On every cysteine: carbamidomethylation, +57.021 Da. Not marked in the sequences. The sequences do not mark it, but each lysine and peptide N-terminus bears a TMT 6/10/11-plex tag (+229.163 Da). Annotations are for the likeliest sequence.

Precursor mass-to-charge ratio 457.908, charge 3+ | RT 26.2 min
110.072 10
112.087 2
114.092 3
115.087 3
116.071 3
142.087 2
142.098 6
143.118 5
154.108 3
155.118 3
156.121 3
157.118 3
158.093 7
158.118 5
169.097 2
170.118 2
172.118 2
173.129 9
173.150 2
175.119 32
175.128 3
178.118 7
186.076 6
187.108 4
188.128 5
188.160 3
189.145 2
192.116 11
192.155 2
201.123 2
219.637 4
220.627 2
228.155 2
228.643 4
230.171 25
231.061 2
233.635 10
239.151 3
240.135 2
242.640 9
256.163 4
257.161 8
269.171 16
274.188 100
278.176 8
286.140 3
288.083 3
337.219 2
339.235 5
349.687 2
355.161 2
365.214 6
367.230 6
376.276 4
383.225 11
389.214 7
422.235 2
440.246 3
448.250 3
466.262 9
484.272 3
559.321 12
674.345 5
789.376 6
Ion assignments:
  175.12 y1
  274.19 y2
  389.21 y3
  559.32 y5
  674.35 y6
  789.38 y7
  383.23 b1
  192.12 b1++
  484.27 b2
  242.64 b2++
  349.69 b4++
  158.09 y1-NH3
  257.16 y2-NH3
  466.26 b2-H2O
  233.64 b2-H2O++
  173.13 internal-TV-CO
  201.12 internal-TV
  231.06 internal-DD
  286.14 internal-DGL
  288.08 internal-DDG
  110.07 imm(H)
  112.09 imm(R-NH3)
  230.17 tag ion
Match: H(+15.99)TVDDGLDVR (very likely)
Mods: oxidation on H1 | Formula: C54[13C]4H95N16[15N]O21 | Theoretical neutral mass: 1370.6993 Da | Bond coverage: 8 of 9 | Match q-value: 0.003 | Source protein: Cullin-associated NEDD8-dissociated protein 2 (Cand2, Q6ZQ73) | Position in protein: 1077-1086 | Organism: Mus musculus | Precursor neutral mass: 1370.702 Da

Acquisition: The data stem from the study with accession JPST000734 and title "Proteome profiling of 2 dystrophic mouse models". Sample from Mus musculus. Sample details: strain: C57BL/6 background; material: tibialis anterior muscle; health: mixed: healthy and Duchenne muscular dystrophy models; time: 80 weeks of age; multiplexed genotypes: wild type, mdx, mdx52 (3 mice each); fraction: IEF fraction 39. Protein digestion was performed with trypsin. Spectra were recorded on Q Exactive using HCD fragmentation.